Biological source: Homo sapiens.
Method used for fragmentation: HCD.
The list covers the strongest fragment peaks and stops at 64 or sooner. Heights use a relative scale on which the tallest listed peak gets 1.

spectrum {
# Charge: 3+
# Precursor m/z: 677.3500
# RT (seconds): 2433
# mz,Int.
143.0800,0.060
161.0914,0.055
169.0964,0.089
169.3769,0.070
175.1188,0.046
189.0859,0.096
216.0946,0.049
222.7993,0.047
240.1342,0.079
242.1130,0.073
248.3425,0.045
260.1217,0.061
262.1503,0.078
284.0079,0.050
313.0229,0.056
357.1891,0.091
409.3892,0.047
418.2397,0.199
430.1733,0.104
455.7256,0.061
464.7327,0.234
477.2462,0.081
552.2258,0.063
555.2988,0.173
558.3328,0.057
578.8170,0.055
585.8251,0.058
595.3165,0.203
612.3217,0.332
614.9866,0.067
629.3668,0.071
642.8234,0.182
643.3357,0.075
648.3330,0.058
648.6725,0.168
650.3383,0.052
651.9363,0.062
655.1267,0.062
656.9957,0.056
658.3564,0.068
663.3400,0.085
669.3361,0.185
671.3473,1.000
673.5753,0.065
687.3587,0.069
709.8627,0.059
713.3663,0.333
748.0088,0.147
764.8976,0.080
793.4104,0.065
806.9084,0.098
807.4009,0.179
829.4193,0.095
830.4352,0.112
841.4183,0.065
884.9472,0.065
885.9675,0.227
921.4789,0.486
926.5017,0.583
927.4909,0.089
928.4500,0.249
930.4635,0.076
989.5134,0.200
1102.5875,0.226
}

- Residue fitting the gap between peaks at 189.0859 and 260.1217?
  The two peaks differ by 71.0358; this matches alanine (A), residue mass 71.0371.

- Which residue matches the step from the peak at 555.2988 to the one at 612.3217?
  With a residue mass of 57.0215, glycine (G) matches the gap of 57.0229.

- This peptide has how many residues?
  19 residues.

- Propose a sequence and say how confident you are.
  1. STALERPSFLSQTGHGVSR (99%)

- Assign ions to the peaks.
  175.12 y1; 262.15 y2; 418.24 y4; 555.30 y5; 612.32 y6; 713.37 y7; 357.19 y7(2+); 841.42 y8; 928.45 y9; 464.73 y9(2+); 764.90 y14(2+); 829.42 y15(2+); 885.97 y16(2+); 921.48 y17(2+); 189.09 b2; 260.12 b3; 658.36 b6; 989.51 b9; 1102.59 b10; 595.32 b11(2+); 709.86 b13(2+); 806.91 b15(2+); 884.95 b17(2+); 455.73 y9-18(2+); 242.11 b3-18; 650.34 b12-18(2+); 161.09 a2; 671.35 precursor-18(3+)

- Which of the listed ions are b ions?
  b2, b3, b6, b9, b10, b11, b13, b15 and b17.

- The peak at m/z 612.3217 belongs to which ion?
  Ion y6 is the peak at m/z 612.3217: the last 6 residues (GHGVSR), charge 1+.

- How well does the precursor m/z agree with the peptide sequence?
  The m/z should be 677.3520 in theory, so the error is -2.9 ppm.